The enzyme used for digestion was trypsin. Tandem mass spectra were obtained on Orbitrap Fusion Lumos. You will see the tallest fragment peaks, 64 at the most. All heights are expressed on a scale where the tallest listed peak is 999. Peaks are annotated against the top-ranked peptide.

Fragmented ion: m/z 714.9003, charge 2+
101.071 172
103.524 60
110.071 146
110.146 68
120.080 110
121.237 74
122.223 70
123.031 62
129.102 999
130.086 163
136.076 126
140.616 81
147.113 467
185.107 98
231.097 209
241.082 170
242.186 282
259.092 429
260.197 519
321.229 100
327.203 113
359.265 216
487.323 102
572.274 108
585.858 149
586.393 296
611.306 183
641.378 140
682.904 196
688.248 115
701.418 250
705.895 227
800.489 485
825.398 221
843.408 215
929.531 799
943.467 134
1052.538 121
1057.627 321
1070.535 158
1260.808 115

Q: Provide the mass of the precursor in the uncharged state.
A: 1427.786 Da, the result of (m/z minus 1.00728) times 2.

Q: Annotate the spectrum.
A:
ion	m/z
y1 +K	147.11
y2 +L	260.20
y3 +V	359.27
y4 +Q	487.32
y5 +V	586.39
y6 +D	701.42
y7 +V	800.49
y8 +E	929.53
y9 +K	1057.63
y10++ +L	585.86
b2 +EE	259.09
b7	843.41
b9 +VQ	1070.54
y1-H2O	129.10
y1-NH3	130.09
y2-H2O	242.19
y11-H2O++	641.38
b2-H2O	241.08
b5-H2O	611.31
b7-H2O	825.40
a2	231.10
p-H2O++	705.90
internal VQV	327.20
imm Q	101.07

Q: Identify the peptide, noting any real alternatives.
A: EELKEVDVQVLK
How sure: very high